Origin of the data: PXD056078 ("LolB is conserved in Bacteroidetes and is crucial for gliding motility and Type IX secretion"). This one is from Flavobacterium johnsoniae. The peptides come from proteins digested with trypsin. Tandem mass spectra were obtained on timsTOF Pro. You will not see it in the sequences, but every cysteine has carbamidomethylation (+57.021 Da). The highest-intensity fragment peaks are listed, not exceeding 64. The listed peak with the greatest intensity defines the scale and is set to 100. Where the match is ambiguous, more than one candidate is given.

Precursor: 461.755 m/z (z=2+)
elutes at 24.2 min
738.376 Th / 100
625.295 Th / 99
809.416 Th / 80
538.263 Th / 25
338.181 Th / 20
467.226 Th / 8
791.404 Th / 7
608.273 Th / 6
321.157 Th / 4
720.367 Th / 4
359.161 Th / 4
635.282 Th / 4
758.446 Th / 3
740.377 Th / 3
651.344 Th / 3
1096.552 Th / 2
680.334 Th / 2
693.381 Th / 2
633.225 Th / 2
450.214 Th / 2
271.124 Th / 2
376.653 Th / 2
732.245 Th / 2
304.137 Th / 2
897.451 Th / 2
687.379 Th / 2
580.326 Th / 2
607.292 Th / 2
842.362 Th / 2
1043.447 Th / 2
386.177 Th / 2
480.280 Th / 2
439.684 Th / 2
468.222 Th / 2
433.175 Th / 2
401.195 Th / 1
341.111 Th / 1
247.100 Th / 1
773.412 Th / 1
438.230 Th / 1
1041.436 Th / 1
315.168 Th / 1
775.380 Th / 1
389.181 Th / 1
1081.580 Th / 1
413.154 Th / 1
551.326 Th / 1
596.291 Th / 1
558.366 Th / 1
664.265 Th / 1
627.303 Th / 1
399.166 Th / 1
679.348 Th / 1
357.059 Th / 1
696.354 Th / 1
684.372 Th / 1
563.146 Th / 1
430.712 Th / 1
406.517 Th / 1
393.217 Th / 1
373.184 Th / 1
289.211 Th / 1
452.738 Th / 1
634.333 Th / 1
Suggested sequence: IALSAEYR
Probability correct: 99%
Next best: none found
Mods: none; Chemical formula: C41H67N11O13; Share of listed intensity explained: 79%; Protein match: Surface antigen (SAMN05444388_101477, A0A1M5GMC7); Residues: 748-755; Taxon: Flavobacterium johnsoniae; Order not shown by the fragments: Y7-R8
Fragment annotation:
738.376  y6
625.295  y5
809.416  y7
538.263  y4
338.181  y2
467.226  y3
791.404  y7-H2O
608.273  y5-NH3
321.157  y2-NH3
720.367  y6-H2O